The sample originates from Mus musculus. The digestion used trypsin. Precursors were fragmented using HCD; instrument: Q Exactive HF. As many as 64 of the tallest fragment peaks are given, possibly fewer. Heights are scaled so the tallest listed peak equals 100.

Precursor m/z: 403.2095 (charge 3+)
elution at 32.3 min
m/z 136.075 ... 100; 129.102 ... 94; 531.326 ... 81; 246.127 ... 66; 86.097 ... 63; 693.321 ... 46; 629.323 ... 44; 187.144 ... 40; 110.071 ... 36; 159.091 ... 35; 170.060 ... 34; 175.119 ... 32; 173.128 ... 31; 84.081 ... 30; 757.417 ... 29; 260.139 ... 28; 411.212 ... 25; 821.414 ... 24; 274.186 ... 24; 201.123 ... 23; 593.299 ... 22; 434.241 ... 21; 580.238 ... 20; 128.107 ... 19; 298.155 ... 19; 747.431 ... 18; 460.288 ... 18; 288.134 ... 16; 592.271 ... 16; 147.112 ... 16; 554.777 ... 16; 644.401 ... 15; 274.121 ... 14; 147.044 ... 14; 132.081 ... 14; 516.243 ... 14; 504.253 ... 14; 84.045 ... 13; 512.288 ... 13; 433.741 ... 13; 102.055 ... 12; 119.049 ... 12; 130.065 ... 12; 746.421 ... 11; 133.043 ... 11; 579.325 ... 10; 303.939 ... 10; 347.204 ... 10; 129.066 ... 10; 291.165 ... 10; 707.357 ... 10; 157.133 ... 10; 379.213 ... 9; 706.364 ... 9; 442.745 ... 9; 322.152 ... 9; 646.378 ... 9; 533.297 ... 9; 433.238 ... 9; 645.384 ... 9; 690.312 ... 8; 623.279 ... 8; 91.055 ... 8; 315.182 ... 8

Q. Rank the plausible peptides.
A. VTWKLEEM(ox)R
Certainty: high, 99%

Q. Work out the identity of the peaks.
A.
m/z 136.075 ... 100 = ?; 129.102 ... 94 = ?; 531.326 ... 81 = ?; 246.127 ... 66 = ?; 86.097 ... 63 = imm. L/I; 693.321 ... 46 = y5; 629.323 ... 44 = y5-CH4SO; 187.144 ... 40 = ?; 110.071 ... 36 = ?; 159.091 ... 35 = imm. W; 170.060 ... 34 = ?; 175.119 ... 32 = y1; 173.128 ... 31 = a2; 84.081 ... 30 = imm. K-NH3; 757.417 ... 29 = b6; 260.139 ... 28 = ?; 411.212 ... 25 = y6++; 821.414 ... 24 = y6; 274.186 ... 24 = ?; 201.123 ... 23 = b2; 593.299 ... 22 = ?; 434.241 ... 21 = ?; 580.238 ... 20 = y4; 128.107 ... 19 = ?; 298.155 ... 19 = ?; 747.431 ... 18 = ?; 460.288 ... 18 = ?; 288.134 ... 16 = ?; 592.271 ... 16 = ?; 147.112 ... 16 = ?; 554.777 ... 16 = y8++; 644.401 ... 15 = ?; 274.121 ... 14 = ?; 147.044 ... 14 = ?; 132.081 ... 14 = ?; 516.243 ... 14 = y4-CH4SO; 504.253 ... 14 = y7++; 84.045 ... 13 = imm. E-H2O; 512.288 ... 13 = ?; 433.741 ... 13 = ?; 102.055 ... 12 = imm. E; 119.049 ... 12 = ?; 130.065 ... 12 = ?; 746.421 ... 11 = ?; 133.043 ... 11 = ?; 579.325 ... 10 = ?; 303.939 ... 10 = ?; 347.204 ... 10 = ?; 129.066 ... 10 = ?; 291.165 ... 10 = ?; 707.357 ... 10 = ?; 157.133 ... 10 = ?; 379.213 ... 9 = b6++; 706.364 ... 9 = ?; 442.745 ... 9 = ?; 322.152 ... 9 = y2; 646.378 ... 9 = ?; 533.297 ... 9 = ?; 433.238 ... 9 = ?; 645.384 ... 9 = ?; 690.312 ... 8 = ?; 623.279 ... 8 = ?; 91.055 ... 8 = ?; 315.182 ... 8 = ?

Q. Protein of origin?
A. Titin (Ttn, A2ASS6), residues 30468 to 30476.